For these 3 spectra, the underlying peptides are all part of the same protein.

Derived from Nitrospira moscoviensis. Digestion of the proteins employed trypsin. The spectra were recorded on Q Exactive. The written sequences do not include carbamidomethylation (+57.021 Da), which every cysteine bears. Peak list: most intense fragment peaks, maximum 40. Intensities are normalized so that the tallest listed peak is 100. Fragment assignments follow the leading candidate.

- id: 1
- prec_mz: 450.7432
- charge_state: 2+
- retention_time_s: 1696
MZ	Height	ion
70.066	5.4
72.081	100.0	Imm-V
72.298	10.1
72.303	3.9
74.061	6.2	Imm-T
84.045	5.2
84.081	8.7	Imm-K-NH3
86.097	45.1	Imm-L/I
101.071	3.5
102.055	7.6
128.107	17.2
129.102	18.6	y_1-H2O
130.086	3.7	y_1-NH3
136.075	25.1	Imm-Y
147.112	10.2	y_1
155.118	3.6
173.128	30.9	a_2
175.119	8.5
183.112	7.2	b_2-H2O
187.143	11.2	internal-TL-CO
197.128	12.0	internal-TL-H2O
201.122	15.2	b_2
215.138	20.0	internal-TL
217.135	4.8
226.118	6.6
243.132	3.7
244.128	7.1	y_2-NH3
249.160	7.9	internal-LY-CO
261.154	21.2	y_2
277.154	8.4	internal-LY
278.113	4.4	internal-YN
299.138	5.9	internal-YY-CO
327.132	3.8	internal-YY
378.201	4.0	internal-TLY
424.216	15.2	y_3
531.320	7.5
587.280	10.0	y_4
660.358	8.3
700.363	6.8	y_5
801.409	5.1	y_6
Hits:
* VTLYYNK 0.99

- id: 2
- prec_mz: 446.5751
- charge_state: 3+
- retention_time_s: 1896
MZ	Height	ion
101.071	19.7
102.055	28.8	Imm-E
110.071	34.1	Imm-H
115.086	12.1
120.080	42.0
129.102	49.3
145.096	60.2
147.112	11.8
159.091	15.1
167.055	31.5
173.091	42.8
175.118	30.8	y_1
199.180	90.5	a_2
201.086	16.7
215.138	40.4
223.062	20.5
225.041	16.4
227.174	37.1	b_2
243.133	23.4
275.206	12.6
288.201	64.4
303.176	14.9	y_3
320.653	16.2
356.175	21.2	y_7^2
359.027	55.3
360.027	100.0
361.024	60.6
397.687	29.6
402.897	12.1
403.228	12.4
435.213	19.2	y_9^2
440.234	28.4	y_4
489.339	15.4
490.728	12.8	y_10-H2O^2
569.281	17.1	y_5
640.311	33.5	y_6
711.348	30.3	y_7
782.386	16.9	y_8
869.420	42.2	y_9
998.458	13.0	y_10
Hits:
* ILLESAAAEHGAR 0.99

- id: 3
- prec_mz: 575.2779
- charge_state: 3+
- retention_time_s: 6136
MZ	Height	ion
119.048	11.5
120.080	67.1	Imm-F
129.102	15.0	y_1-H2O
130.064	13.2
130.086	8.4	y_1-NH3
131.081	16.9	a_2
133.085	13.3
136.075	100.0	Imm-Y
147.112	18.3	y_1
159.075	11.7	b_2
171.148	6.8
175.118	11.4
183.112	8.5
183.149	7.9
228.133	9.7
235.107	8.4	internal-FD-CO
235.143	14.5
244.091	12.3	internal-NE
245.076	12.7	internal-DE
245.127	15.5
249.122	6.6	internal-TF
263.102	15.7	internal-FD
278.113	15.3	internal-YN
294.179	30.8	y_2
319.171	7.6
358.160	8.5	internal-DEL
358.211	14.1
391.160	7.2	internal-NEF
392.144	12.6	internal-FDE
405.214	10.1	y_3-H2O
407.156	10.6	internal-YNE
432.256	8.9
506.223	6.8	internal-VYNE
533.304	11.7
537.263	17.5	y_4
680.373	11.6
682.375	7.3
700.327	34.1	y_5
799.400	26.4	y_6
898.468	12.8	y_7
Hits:
* GTFDELYVVYNEFK 0.99

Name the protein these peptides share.
ATP synthase gamma chain (atpG, A0A0K2G6Y5).

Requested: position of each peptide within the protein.
GTFDELYVVYNEFK (163-176), ILLESAAAEHGAR (235-247), VTLYYNK (265-271).

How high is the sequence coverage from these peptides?
They account for 34 of the protein's 292 residues (12%).